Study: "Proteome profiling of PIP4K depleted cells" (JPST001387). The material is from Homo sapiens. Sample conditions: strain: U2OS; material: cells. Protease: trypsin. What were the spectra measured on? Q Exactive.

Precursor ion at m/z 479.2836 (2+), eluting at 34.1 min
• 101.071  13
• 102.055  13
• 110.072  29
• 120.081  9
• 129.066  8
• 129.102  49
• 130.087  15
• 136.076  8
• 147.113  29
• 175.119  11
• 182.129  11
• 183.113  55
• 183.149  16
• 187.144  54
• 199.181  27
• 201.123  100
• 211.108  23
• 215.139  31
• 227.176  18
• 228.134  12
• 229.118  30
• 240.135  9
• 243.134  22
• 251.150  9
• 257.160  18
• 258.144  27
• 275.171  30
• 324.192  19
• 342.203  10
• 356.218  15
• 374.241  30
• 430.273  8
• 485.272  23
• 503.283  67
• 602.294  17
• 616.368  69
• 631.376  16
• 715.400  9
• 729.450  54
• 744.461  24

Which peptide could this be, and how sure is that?
EVLLEVQK (confidence 99%)

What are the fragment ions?
ion	m/z
y1	147.113
y2	275.171
y3	374.241
y4	503.283
y5	616.368
y6	729.450
b2	229.118
b3	342.203
y1-H2O	129.102
y1-NH3	130.087
y2-H2O	257.160
y2-NH3	258.144
y4-H2O	485.272
b2-H2O	211.108
b3-H2O	324.192
a1	102.055
a2	201.123
internal-LL-CO	199.181
internal-LE-CO	215.139
internal-LL	227.176
internal-VQ	228.134
internal-LE	243.134
internal-LLE	356.218
immonium Q	101.071

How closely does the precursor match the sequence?
With a calculated m/z of 479.2844, the error comes to -1.7 ppm.

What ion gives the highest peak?
The m/z 201.123 peak is a2, meaning the first 2 residues (EV), charge 1+, minus CO.

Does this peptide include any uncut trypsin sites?
Missed sites: 0.